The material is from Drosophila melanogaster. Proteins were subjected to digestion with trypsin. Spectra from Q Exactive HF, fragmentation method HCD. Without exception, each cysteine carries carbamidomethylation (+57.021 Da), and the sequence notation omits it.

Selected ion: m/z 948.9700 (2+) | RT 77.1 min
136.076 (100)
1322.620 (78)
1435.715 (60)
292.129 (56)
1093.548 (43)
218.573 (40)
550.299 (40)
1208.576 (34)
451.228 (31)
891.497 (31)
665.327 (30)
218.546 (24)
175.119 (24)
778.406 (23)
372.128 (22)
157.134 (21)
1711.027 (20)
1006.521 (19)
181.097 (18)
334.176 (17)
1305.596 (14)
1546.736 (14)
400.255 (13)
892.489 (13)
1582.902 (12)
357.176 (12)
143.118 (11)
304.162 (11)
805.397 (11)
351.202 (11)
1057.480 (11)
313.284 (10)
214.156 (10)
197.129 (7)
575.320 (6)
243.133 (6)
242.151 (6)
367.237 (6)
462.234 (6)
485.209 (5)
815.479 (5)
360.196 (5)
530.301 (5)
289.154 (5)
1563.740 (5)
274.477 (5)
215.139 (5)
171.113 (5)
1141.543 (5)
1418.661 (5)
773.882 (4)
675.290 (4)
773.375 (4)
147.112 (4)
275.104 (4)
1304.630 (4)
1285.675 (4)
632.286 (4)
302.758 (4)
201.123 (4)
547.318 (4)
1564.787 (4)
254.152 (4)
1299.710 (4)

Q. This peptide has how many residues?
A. 16 residues in total.

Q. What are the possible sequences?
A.
#1 GLYQLNDSDLLDVFER, probability 0.99

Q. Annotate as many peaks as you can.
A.
136.08 → Imm-Y
1322.62 → y11+
1435.72 → y12+
292.13 → int(YQ)
1093.55 → y9+
550.30 → y4+
1208.58 → y10+
451.23 → y3+
891.50 → y7+
665.33 → y5+
175.12 → y1+
778.41 → y6+
1006.52 → y8+
334.18 → b3+
1305.60 → y11-NH3+
1546.74 → y13-NH3+
143.12 → a2+
304.16 → y2+
214.16 → int(QL-CO)
575.32 → b5+
242.15 → int(QL)
462.23 → b4+
1563.74 → y13+
171.11 → b2+
1418.66 → y12-NH3+
773.88 → y13-NH3++
773.38 → y13-H2O++
1304.63 → y11-H2O+

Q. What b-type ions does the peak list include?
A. b2, b3, b4 and b5.

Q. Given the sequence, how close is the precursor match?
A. The computed m/z is 948.9705; the error is therefore -0.6 ppm.

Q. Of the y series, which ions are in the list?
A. y1, y2, y3, y4, y5, y6, y7, y8, y9, y10, y11, y12 and y13.